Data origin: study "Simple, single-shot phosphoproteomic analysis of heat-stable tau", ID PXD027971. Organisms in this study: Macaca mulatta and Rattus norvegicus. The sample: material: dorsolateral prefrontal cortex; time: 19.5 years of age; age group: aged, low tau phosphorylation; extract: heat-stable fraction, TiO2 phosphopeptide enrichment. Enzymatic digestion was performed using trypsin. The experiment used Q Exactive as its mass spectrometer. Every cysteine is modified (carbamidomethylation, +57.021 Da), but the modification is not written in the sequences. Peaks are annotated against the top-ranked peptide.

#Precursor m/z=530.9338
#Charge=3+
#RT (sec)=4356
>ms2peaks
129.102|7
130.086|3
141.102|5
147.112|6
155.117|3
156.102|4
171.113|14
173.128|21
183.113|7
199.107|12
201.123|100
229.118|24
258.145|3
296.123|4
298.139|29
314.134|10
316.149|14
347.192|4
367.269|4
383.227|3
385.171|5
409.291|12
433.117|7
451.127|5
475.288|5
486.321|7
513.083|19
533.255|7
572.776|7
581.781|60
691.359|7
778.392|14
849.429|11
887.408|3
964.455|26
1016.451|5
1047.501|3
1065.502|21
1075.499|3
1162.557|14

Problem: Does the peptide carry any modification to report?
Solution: No, there is none to report.

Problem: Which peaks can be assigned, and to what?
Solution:
147.112,y1 +K
347.192,y3 +AE
475.288,y4 +K
691.359,y6 +SE
778.392,y7 +S
849.429,y8 +A
964.455,y9 +D
1065.502,y10 +T
533.255,y10^2
1162.557,y11 +P
581.781,y11^2
229.118,b2 +DL
316.149,b3 +S
129.102,y1-H2O
130.086,y1-NH3
258.145,y2-H2O
1047.501,y10-H2O
572.776,y11-H2O^2
298.139,b3-H2O
201.123,a2
171.113,int PT-CO
199.107,int PT
296.123,int PTD-H2O
314.134,int PTD
385.171,int PTDA

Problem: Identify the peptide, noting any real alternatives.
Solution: DLSIPTDASSEKAEK
Assignment confidence: 99%

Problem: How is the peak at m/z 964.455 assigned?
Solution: m/z 964.455 represents y9, namely the last 9 residues (DASSEKAEK), charge 1+.

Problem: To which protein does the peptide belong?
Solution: Microtubule-associated protein (MAP2, F6Y384, Macaca mulatta), residues 1003 to 1017 (other genes whose proteins hold it: 1).

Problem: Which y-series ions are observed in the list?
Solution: y1, y3, y4, y6, y7, y8, y9, y10 and y11.